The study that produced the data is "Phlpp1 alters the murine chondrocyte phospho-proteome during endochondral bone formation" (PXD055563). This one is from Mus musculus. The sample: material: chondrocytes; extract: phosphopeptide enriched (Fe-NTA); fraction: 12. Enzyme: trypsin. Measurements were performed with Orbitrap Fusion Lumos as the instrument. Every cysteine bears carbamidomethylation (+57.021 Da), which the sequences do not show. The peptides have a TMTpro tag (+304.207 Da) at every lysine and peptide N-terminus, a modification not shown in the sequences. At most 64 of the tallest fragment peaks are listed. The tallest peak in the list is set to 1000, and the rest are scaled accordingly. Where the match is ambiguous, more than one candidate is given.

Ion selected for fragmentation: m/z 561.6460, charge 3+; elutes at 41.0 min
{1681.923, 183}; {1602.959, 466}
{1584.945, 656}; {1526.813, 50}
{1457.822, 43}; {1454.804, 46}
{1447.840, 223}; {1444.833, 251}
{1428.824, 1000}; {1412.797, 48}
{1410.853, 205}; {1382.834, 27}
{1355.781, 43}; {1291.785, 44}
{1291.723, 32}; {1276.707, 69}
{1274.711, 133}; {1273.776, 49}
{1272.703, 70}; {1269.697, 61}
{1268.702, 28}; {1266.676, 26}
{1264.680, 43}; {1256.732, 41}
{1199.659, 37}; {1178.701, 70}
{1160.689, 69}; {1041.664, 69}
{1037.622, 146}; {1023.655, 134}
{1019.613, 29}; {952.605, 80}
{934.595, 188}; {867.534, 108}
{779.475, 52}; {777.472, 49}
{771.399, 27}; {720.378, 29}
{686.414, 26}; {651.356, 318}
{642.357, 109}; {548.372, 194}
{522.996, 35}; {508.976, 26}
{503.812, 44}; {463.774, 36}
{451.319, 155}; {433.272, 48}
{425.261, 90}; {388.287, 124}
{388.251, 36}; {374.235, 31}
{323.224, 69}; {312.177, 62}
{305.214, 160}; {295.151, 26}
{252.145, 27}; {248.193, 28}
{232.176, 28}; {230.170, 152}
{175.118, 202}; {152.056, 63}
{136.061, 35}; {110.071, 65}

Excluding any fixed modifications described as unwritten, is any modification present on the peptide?
Yes - phosphorylation on S3.

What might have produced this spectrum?
  QKS(ph)PEIHR, 0.99

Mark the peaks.
y(1) = 175.118 | y(2) = 312.177 | y(3) = 425.261 | y(5) = 651.356 | b(1) = 433.272 | y(2)-NH3 = 295.151 | y(6)-H3PO4 = 720.378 | b(3)-H3PO4 = 934.595 | b(5)-H3PO4 = 1160.689 | b(6)-H3PO4 = 1273.776 | imm(H) = 110.071 | tag ion = 305.214

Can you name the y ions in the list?
y1, y2, y3 and y5.

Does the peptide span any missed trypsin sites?
Missed after K2; count 1.

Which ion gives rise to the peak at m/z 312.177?
Assignment for m/z 312.177: y(2), i.e. the last 2 residues (HR), charge 1+.

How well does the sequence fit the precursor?
Theoretical m/z 561.6460; mass error 0.0 ppm.